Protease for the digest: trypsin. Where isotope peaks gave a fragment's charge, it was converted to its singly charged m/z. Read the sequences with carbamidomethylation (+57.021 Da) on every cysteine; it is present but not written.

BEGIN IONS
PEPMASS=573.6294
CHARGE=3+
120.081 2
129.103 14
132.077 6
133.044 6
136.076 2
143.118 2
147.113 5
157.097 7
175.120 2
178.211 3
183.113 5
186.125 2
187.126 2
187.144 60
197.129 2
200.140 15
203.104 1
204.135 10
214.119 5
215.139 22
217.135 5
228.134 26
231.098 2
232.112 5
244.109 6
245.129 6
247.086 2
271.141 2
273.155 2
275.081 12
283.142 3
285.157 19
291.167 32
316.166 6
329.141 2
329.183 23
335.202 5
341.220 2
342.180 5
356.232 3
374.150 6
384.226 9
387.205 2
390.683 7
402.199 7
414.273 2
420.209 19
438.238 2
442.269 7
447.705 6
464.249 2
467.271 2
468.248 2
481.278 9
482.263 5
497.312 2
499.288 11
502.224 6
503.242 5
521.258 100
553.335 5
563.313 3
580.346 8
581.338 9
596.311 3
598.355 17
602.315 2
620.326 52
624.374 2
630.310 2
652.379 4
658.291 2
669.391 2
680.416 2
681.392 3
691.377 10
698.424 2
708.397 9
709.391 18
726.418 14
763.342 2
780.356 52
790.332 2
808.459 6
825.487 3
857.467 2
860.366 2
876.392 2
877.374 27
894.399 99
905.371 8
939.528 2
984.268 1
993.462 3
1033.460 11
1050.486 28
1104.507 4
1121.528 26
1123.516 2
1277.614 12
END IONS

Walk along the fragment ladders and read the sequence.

The neutral mass of the precursor (m/z 573.6294, 3+) is 1717.866 Da.

From the C-terminus, the y series, with water plus one proton (19.018) as its origin:
y1 147.113: +128.095 = K
y2 204.135: +57.022 = G
y3 291.167: +87.032 = S
y4 420.209: +129.042 = E
y5 521.258: +101.049 = T
y6 620.326: +99.068 = V
y7 780.356: +160.030 = C(+57.02)
y8 894.399: +114.043 = N
y9 993.462: +99.063 = V
y10 1050.486: +57.024 = G
y11 1121.528: +71.042 = A
y ion 1277.614: +156.086 = possibly R, or G + V (order not shown)
Mass difference, last y ion to MH+: 441.26 = residues not identified by this step

The b ions, taken from the N-terminus, build up from a proton (1.007):
b2 215.139: +214.132 = possibly L/I + T (order not shown)
b3 329.183: +114.044 = N
b4 442.269: +113.086 = L/I
b5 499.288: +57.019 = G
b6 598.355: +99.067 = V
b7 669.391: +71.036 = A
b8 726.418: +57.027 = G
b9 825.487: +99.069 = V
b10 939.528: +114.041 = N

Sequence with mass gaps: <214.132>NLGVAGVNCVTESGK. I and L are not distinguished.

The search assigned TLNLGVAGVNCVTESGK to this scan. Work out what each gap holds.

214.132: TL, 214.132 by calculation
Peptide mass: 1717.867 Da (calculated).

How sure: 99%
Annotation:
y1-H2O 129.103
immonium C(cam) 133.044
y1 147.113
int(GV) 157.097
y2-H2O 186.125
a2 187.144
b2-H2O 197.129
int(LN-CO) 200.140
int(TE-CO) 203.104
y2 204.135
int(VN) 214.119
b2 215.139
int(LN) 228.134
int(TE) 231.098
int(NC-CO) 247.086
int(GVN) 271.141
y3-H2O 273.155
int(NC) 275.081
int(NLG) 285.157
y3 291.167
b3 329.183
int(LNL) 341.220
int(AGVN) 342.180
int(VNC) 374.150
int(NLGV) 384.226
y7^2+ 390.683
y4-H2O 402.199
a4 414.273
y4 420.209
b4 442.269
y8^2+ 447.705
b5-H2O 481.278
b5-NH3 482.263
b5 499.288
y5-H2O 503.242
y5 521.258
b6-H2O 580.346
b6 598.355
y6-H2O 602.315
y6 620.326
y13-H2O^2+ 630.310
b7 669.391
a8 698.424
b8-H2O 708.397
b8-NH3 709.391
b8 726.418
y7 780.356
b9-NH3 808.459
b9 825.487
y8-H2O 876.392
y8-NH3 877.374
y8 894.399
b10 939.528
y9 993.462
y10-NH3 1033.460
y10 1050.486
y11-NH3 1104.507
y11 1121.528
y13 1277.614